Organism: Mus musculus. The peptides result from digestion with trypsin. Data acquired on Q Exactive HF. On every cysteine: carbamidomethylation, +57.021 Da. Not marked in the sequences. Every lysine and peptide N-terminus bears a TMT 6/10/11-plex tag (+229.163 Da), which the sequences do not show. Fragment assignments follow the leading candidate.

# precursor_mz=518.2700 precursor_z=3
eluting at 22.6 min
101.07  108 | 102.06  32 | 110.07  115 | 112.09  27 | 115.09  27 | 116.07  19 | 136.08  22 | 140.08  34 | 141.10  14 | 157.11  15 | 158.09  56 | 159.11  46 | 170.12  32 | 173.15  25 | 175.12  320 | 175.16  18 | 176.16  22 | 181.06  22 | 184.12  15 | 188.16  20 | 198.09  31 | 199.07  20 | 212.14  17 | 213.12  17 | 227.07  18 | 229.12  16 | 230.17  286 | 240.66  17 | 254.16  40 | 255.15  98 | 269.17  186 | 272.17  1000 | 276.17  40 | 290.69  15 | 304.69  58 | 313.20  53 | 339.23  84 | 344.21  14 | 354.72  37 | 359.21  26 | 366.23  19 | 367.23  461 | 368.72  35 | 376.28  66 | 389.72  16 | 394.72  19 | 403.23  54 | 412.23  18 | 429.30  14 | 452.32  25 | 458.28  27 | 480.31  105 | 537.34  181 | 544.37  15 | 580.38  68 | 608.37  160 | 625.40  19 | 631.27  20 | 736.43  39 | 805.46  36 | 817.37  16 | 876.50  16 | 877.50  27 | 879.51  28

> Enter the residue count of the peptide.
The peptide is 12 residues long.

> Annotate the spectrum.
  175.12 y1
  272.17 y2
  631.27 y5
  817.37 y7
  367.23 b1
  184.12 b1^2+
  480.31 b2
  240.66 b2^2+
  537.34 b3
  269.17 b3^2+
  608.37 b4
  304.69 b4^2+
  736.43 b5
  368.72 b5^2+
  412.23 b6^2+
  157.11 y1-H2O
  158.09 y1-NH3
  254.16 y2-H2O
  255.15 y2-NH3
  805.46 b6-H2O
  403.23 b6-H2O^2+
  339.23 a1
  452.32 a2
  580.38 a4
  229.12 int VE
  101.07 Imm-Q
  102.06 Imm-E
  110.07 Imm-H
  112.09 Imm-R-NH3
  230.17 intact tag

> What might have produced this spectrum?
- HIGAQSVEDDPR [99%]

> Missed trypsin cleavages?
It has none.

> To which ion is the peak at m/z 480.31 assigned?
The ion b2 accounts for m/z 480.31: the first 2 residues (HI), charge 1+.

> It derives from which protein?
Nebulin (Neb, A0A571BF58), residues 4015 to 4026.

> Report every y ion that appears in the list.
y1, y2, y5 and y7.